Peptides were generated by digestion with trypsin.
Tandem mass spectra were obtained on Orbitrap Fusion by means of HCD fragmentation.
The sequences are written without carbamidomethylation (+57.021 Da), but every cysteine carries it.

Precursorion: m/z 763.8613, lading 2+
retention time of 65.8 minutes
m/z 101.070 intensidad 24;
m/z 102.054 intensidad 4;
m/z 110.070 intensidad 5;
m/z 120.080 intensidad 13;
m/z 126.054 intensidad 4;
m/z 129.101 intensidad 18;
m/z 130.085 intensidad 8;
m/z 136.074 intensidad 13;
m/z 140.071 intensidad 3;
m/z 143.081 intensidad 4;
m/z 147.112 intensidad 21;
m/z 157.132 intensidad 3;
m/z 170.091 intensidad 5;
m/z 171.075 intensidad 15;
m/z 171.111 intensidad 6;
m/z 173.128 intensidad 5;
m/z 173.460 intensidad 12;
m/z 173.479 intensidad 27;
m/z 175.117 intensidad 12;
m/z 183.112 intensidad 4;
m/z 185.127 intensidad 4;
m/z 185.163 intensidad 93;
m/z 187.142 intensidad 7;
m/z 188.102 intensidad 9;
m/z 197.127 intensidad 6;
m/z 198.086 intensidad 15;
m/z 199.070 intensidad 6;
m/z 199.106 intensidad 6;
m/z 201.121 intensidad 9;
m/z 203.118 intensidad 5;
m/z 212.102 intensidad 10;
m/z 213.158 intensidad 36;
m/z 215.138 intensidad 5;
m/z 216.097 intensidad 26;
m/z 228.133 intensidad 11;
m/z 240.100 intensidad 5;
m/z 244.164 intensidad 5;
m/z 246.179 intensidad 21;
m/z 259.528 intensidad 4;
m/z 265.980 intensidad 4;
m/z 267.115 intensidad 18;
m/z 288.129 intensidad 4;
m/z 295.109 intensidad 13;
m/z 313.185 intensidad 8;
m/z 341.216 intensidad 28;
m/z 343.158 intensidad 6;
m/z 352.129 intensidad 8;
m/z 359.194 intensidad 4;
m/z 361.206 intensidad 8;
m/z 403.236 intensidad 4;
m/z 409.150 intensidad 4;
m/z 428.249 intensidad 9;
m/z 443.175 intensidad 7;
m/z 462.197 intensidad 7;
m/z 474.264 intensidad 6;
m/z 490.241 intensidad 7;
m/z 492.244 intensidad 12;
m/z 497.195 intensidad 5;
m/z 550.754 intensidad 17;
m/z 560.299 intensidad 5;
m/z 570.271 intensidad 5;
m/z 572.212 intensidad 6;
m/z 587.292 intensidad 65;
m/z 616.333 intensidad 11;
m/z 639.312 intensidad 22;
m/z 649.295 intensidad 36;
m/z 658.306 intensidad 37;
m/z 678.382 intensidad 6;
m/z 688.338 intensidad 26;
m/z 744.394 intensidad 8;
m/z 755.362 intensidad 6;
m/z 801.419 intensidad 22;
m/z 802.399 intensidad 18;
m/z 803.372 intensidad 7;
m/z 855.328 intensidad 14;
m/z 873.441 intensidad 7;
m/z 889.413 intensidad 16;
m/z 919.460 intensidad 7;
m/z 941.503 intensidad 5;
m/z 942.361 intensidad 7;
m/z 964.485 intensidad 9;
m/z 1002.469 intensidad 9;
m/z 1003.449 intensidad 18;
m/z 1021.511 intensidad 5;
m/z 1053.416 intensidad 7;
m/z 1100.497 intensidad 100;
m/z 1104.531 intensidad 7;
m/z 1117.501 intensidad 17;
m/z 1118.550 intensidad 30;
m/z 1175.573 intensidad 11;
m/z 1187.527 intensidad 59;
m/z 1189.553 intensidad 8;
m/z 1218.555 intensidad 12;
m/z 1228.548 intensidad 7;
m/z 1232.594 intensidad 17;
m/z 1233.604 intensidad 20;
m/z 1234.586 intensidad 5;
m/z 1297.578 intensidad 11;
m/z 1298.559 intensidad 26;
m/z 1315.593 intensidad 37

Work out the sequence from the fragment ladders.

Precursor: m/z 763.8613; charge: 2+; neutral mass: 1525.708 Da.

Start at 19.018 (water plus a proton) and follow the y series from the C-terminus:
y1 175.117: +156.099 = R
y? 490.241: +315.124 = possibly E + W
y? 587.292: +97.051 = P
y? 688.338: +101.046 = T
y? 801.419: +113.081 = L/I
y? 964.485: +163.066 = Y
y? 1021.511: +57.026 = G
y? 1118.550: +97.039 = P
y? 1175.573: +57.023 = G
y? 1232.594: +57.021 = G
Remainder from the last y ion to MH+: 294.12 = possibly F + F, or F + M(+15.99), or M + Y

b ladder, starting at 1.007 for a proton, read from the N-terminus:
b2 295.109: +294.102 = possibly F + M(+15.99), or M + Y
b3 352.129: +57.020 = G
b4 409.150: +57.021 = G

So far the sequence reads [294.102]GGPGYLTP[315.124]R, with masses in place of the unread parts. Each L may be isoleucine.

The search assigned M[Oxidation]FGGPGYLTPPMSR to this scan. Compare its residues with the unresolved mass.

294.102 = M[Oxidation]F (calculated 294.104)
315.124 = PMS (calculated 315.125)
Calculated mass 1525.706 Da; observed 1525.708 Da.

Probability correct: 99%
Fragment matches: y5+ at 587.292, y10+ at 1118.550, y6+ at 688.338, y7+ at 801.419, y12+ iso1 at 1233.604, a2+ at 267.115, y12+ at 1232.594, imm(Y) at 136.074, imm(F) at 120.080, b2+ at 295.109, y1+ at 175.117, y11+ at 1175.573, y8+ at 964.485, b3+ at 352.129, y4+ at 490.241, y5-NH3+ at 570.271, y9+ at 1021.511, b4+ at 409.150, b3-CH4SO+ at 288.129